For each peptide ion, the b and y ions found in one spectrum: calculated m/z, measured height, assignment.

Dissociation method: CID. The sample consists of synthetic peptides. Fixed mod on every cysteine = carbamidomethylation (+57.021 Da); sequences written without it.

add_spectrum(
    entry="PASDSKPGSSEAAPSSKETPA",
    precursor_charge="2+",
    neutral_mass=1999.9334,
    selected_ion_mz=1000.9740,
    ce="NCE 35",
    mz_values=[371.156, 458.188, 545.293, 586.283, 631.299, 632.325, 683.336, 685.315, 708.336, 719.357, 728.831, 772.384, 792.879, 815.900, 816.410, 827.389, 857.400, 873.413, 887.447, 907.924, 914.421, 916.929, 952.448, 956.450, 958.484, 1043.464, 1087.527, 1114.501, 1174.559, 1185.538, 1261.591, 1282.591, 1318.612, 1369.623, 1415.665, 1543.760, 1584.750, 1630.792, 1713.793, 1814.840],
    intensity_values=[7, 5, 1, 19, 3, 1, 2, 1, 4, 1, 3, 3, 5, 21, 38, 2, 14, 4, 10, 100, 4, 8, 6, 6, 6, 6, 2, 10, 2, 40, 1, 3, 1, 2, 38, 1, 2, 7, 2, 1],
    ion=["b4", "b5", "y5", "b6", "y13^2", "y6", "b7", "b15^2", "y15^2", "y7", "b16^2", "y16^2", "b17^2", "y17^2", "y8", "b9", "b18^2", "y18^2", "y9", "b19^2", "b10", "y19^2", "y20^2", "b20^2", "y10", "b11", "y11", "b12", "y12", "b13", "y13", "b14", "y14", "b15", "y15", "y16", "b17", "y17", "b18", "b19"]
)

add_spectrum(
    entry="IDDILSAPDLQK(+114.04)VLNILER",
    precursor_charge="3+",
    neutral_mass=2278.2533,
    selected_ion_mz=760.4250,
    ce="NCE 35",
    mz_values=[229.118, 304.162, 322.690, 344.145, 417.246, 428.766, 457.229, 530.330, 549.835, 570.313, 613.864, 644.373, 657.345, 670.406, 712.375, 728.383, 776.446, 811.965, 825.435, 855.481, 856.525, 912.023, 932.015, 940.462, 968.565, 988.557, 1026.078, 1053.546, 1083.592, 1098.663],
    intensity_values=[2, 1, 2, 12, 6, 9, 17, 16, 4, 12, 5, 8, 5, 4, 4, 14, 41, 33, 1, 100, 15, 77, 2, 2, 8, 2, 11, 1, 5, 1],
    ion=["b2", "y2", "y5^2", "b3", "y3", "y7^2", "b4", "y4", "y8^2", "b5", "y9^2", "y5", "b6", "y10^2", "b12^2", "b7", "y12^2", "y13^2", "b8", "y14^2", "y7", "y15^2", "b16^2", "b9", "y16^2", "b17^2", "y17^2", "b10", "y18^2", "y8"]
)

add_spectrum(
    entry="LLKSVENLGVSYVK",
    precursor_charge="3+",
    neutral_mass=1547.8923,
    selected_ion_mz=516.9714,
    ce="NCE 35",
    mz_values=[227.175, 246.181, 298.176, 326.687, 383.229, 392.732, 409.245, 440.250, 442.302, 449.274, 477.785, 496.277, 504.772, 527.319, 541.371, 554.306, 570.835, 595.345, 597.822, 652.366, 661.869, 701.901, 718.411, 765.451, 784.456, 897.540, 954.562],
    intensity_values=[8, 3, 3, 3, 39, 17, 12, 13, 3, 50, 16, 33, 5, 7, 2, 2, 5, 27, 2, 100, 46, 14, 14, 17, 32, 3, 3],
    ion=["b2", "y2", "y5^2", "y6^2", "y7^2", "b7^2", "y3", "y8^2", "b4", "b8^2", "b9^2", "y4", "y9^2", "b10^2", "b5", "y10^2", "b11^2", "y5", "y11^2", "y6", "y12^2", "b13^2", "y13^2", "y7", "b7", "b8", "b9"]
)

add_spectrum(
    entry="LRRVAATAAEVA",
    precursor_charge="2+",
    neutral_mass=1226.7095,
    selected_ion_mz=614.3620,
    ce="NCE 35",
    mz_values=[189.123, 270.192, 384.746, 420.264, 426.294, 455.783, 479.769, 520.304, 525.362, 557.820, 561.288, 569.838, 596.399, 632.325, 910.558, 958.532, 1039.601],
    intensity_values=[1, 2, 3, 2, 3, 12, 1, 100, 4, 3, 4, 19, 20, 1, 1, 3, 2],
    ion=["y2", "b2", "b7^2", "b8^2", "b3", "b9^2", "y10^2", "b10^2", "b4", "y11^2", "y6", "b11^2", "b5", "y7", "b9", "y10", "b10"]
)

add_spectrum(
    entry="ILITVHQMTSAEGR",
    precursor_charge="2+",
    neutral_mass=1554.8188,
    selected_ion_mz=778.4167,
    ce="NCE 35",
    mz_values=[227.175, 232.140, 340.259, 361.183, 432.220, 441.307, 508.733, 519.252, 540.376, 558.267, 608.791, 620.300, 665.333, 677.434, 721.875, 751.340, 805.493, 879.399, 936.534, 1016.458, 1037.581, 1115.526, 1124.613, 1195.650, 1216.574, 1324.693, 1329.658, 1381.714],
    intensity_values=[2, 3, 1, 2, 3, 3, 18, 9, 4, 6, 23, 16, 41, 14, 9, 29, 11, 43, 8, 100, 5, 17, 2, 1, 22, 12, 7, 1],
    ion=["b2", "y2", "b3", "y3", "y4", "b4", "y9^2", "y5", "b5", "y10^2", "y11^2", "y6", "y12^2", "b6", "y13^2", "y7", "b7", "y8", "b8", "y9", "b9", "y10", "b10", "b11", "y11", "b12", "y12", "b13"]
)

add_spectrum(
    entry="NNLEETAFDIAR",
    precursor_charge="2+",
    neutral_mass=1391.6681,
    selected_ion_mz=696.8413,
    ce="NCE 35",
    mz_values=[229.093, 246.156, 342.177, 359.240, 471.220, 474.267, 582.798, 600.262, 621.336, 639.820, 692.373, 772.347, 793.420, 919.416, 922.463, 1034.443, 1051.505, 1147.527, 1164.589, 1218.564],
    intensity_values=[18, 9, 42, 17, 22, 39, 13, 22, 61, 7, 13, 17, 55, 16, 70, 14, 100, 15, 38, 8],
    ion=["b2", "y2", "b3", "y3", "b4", "y4", "y10^2", "b5", "y5", "y11^2", "y6", "b7", "y7", "b8", "y8", "b9", "y9", "b10", "y10", "b11"]
)